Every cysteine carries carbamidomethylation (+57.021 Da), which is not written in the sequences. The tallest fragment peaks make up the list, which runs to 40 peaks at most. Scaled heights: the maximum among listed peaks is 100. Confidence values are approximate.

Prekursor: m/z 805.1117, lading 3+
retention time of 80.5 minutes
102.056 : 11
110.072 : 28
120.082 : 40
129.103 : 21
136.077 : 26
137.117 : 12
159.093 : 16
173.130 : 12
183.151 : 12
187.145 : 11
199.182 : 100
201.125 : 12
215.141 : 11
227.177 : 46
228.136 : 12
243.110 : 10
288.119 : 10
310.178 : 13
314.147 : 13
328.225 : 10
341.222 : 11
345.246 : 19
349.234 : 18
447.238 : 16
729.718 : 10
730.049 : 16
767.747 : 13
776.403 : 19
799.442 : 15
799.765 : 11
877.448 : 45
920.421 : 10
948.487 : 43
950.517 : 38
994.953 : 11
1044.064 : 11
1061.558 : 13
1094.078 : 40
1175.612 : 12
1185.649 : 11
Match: IITADPKKELENLATSLEHYK (prob. 99%)
PTMs: none
Calculated mass: 2412.2900 Da
Matched intensity: 73%
From protein: KIF-binding protein (KIFBP, Q96EK5)
Residues: 557-577
Species: Homo sapiens
Observed mass: 2412.313 Da
Identified fragments: {"a2": 199.182, "b2": 227.177, "y7": 877.448, "y8": 948.487, "y19^2": 1094.078, "y16^2": 950.517, "immonium H": 110.072, "immonium Y": 136.077, "y1-18": 129.103, "y6": 776.403, "y3": 447.238, "y19^3 isotope": 730.049, "p-17^3": 799.442, "y2": 310.178, "internal SL": 201.125, "internal SL-28": 173.130, "internal NL": 228.136, "y10": 1175.612, "b19-17^2": 1044.064, "internal IT-28": 187.145, "immonium E": 102.056, "internal IT": 215.141, "b3": 328.225, "internal TAD": 288.119, "y19^3": 729.718}

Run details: Derived from Homo sapiens. Recorded for this sample: extract: whole proteome; method: triplex SILAC (light/medium/heavy), basic reversed-phase fractionation, Q Exactive; silac mix: light DMSO, medium lenalidomide 1 uM, heavy lenalidomide 10 uM; fraction: 22. The digesting enzyme was trypsin. These are HCD spectra.